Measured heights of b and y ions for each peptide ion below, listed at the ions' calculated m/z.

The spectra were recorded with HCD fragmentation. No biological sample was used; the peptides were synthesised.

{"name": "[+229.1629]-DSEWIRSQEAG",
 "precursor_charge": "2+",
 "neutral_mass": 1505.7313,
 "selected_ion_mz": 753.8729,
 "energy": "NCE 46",
 "peaks": [[147.076,40,"y2"],[345.197,280,"b1"],[432.229,170,"b2"],[508.772,10,"b6^2"],[552.288,10,"b7^2"],[561.272,1000,"b3"],[647.311,60,"y6"],[747.351,580,"b4"],[760.395,60,"y7"],[860.435,140,"b5"],[946.474,100,"y8"],[1075.517,30,"y9"],[1162.549,190,"y10"]]}

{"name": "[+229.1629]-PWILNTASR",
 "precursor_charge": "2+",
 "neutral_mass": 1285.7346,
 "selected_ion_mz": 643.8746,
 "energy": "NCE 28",
 "peaks": [[175.119,1000,"y1"],[262.151,100,"y2"],[333.188,80,"y3"],[434.236,120,"y4"],[513.302,560,"b2"],[548.279,280,"y5"],[626.386,930,"b3"],[661.363,820,"y6"],[739.470,400,"b4"],[774.447,400,"y7"],[853.513,250,"b5"],[954.561,180,"b6"],[1025.598,240,"b7"]]}

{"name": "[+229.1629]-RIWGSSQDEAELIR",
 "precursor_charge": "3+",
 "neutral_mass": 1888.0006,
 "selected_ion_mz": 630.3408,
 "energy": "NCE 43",
 "peaks": [[175.119,1000,"y1"],[193.639,270,"b1^2"],[250.181,20,"b2^2"],[288.203,160,"y2"],[343.221,20,"b3^2"],[371.732,60,"b4^2"],[386.271,150,"b1"],[415.248,60,"b5^2"],[458.764,70,"b6^2"],[499.355,40,"b2"],[522.793,100,"b7^2"],[530.330,150,"y4"],[580.307,730,"b8^2"],[601.367,280,"y5"],[644.828,370,"b9^2"],[680.346,160,"b10^2"],[685.435,20,"b3"],[730.409,230,"y6"],[742.456,20,"b4"],[744.868,120,"b11^2"],[829.488,20,"b5"],[845.436,150,"y7"],[857.952,10,"b13^2"],[916.520,20,"b6"],[973.495,30,"y8"],[1060.527,30,"y9"],[1147.559,10,"y10"],[1159.606,40,"b8"],[1204.580,30,"y11"],[1288.648,10,"b9"],[1390.660,10,"y12"],[1488.728,10,"b11"]]}

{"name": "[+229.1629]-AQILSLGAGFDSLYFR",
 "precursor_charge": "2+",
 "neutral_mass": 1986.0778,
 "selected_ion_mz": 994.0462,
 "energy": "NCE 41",
 "peaks": [[175.119,320,"y1"],[301.207,540,"b1"],[322.187,80,"y2"],[429.266,1000,"b2"],[485.251,60,"y3"],[542.350,400,"b3"],[598.335,50,"y4"],[655.434,290,"b4"],[685.367,720,"y5"],[742.466,250,"b5"],[800.394,30,"y6"],[855.550,60,"b6"],[912.572,110,"b7"],[947.462,10,"y7"],[983.609,60,"b8"],[1004.484,40,"y8"],[1040.630,60,"b9"],[1075.521,30,"y9"],[1132.542,90,"y10"],[1245.626,50,"y11"],[1302.725,30,"b11"],[1332.658,90,"y12"],[1445.742,70,"y13"],[1558.826,30,"y14"],[1686.885,10,"y15"]]}

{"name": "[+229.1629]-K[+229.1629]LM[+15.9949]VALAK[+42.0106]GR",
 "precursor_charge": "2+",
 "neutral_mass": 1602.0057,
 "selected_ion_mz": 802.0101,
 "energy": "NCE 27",
 "peaks": [[175.119,500,"y1"],[232.140,210,"y2"],[402.246,90,"y3"],[473.283,270,"y4"],[509.330,80,"b5^2"],[565.872,210,"b6^2"],[586.367,110,"y5"],[587.428,1000,"b1"],[601.391,180,"b7^2"],[657.404,280,"y6"],[686.444,390,"b8^2"],[700.512,280,"b2"],[714.954,180,"b9^2"],[903.508,120,"y8"],[1016.592,260,"y9"],[1130.737,150,"b6"]]}

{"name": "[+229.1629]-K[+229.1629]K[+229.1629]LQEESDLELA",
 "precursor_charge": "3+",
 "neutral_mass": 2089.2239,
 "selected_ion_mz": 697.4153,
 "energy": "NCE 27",
 "peaks": [[203.139,197,"y2"],[332.182,14,"y3"],[593.418,28,"b4^2"],[657.939,28,"b5^2"],[722.461,28,"b6^2"],[765.977,14,"b7^2"],[823.490,254,"b8^2"],[880.032,197,"b9^2"],[944.553,1000,"b10^2"]]}

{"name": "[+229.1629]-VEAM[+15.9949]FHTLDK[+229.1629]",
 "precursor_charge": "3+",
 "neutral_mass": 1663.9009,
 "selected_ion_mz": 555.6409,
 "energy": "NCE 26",
 "peaks": [[329.239,24,"b1"],[353.221,24,"y4^2"],[376.276,317,"y1"],[421.750,232,"y5^2"],[458.281,61,"b2"],[480.744,537,"b6^2"],[491.303,500,"y2"],[495.285,61,"y6^2"],[529.318,110,"b3"],[531.268,549,"b7^2"],[587.810,85,"b8^2"],[604.387,732,"y3"],[645.323,134,"b9^2"],[676.354,268,"b4"],[705.434,1000,"y4"],[823.422,342,"b5"],[842.493,73,"y5"]]}

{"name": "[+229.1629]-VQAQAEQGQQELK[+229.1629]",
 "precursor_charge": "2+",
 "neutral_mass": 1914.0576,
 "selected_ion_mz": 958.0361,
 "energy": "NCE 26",
 "peaks": [[329.239,1000,"b1"],[376.276,1000,"y1"],[457.297,500,"b2"],[489.360,500,"y2"],[528.334,500,"b3"],[656.393,500,"b4"],[856.473,500,"b6"],[931.541,500,"y6"],[984.531,500,"b7"],[1059.600,500,"y7"],[1259.679,500,"y9"],[1539.797,500,"b12"],[1586.834,500,"y12"]]}

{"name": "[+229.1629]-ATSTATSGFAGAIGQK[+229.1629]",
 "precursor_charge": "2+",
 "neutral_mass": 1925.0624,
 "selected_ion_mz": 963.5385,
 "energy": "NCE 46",
 "peaks": [[301.207,1000,"b1"],[376.276,570,"y1"],[402.255,590,"b2"],[489.287,610,"b3"],[504.334,150,"y2"],[561.356,470,"y3"],[590.335,630,"b4"],[661.372,490,"b5"],[674.440,130,"y4"],[719.399,20,"y13^2"],[745.477,40,"y5"],[762.419,260,"b6"],[802.498,80,"y6"],[813.438,30,"y15^2"],[849.452,120,"b7"],[873.536,50,"y7"],[906.473,260,"b8"],[1053.541,120,"b9"],[1077.625,10,"y9"],[1124.578,60,"b10"],[1164.657,10,"y10"],[1181.600,90,"b11"],[1252.637,30,"b12"]]}

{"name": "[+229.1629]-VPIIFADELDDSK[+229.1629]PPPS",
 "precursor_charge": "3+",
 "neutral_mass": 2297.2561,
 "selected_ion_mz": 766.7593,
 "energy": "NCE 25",
 "peaks": [[203.103,50,"y2"],[300.155,110,"y3"],[329.239,50,"b1"],[397.208,770,"y4"],[652.460,40,"b4"],[657.343,10,"y10^2"],[754.466,10,"y5"],[841.498,10,"y6"],[870.565,10,"b6"],[951.535,1000,"b13^2"],[956.525,20,"y7"],[1000.061,30,"b14^2"],[1071.552,20,"y8"]]}

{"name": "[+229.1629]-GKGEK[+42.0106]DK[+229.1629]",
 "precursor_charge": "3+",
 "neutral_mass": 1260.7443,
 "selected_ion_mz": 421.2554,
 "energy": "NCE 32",
 "peaks": [[208.147,10,"b2^2"],[331.208,280,"y3^2"],[376.276,650,"y1"],[386.232,60,"b5^2"],[395.729,10,"y4^2"],[415.287,520,"b2"],[424.240,20,"y5^2"],[443.745,20,"b6^2"],[472.308,260,"b3"],[491.303,1000,"y2"],[601.351,230,"b4"],[661.408,280,"y3"],[790.451,10,"y4"]]}

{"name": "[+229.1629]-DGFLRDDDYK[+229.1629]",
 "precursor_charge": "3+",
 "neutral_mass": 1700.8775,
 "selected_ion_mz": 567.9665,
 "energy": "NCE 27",
 "peaks": [[345.197,500,"b1"],[524.767,500,"b7^2"],[539.339,500,"y2"],[582.280,1000,"b8^2"],[679.351,500,"y9^2"]]}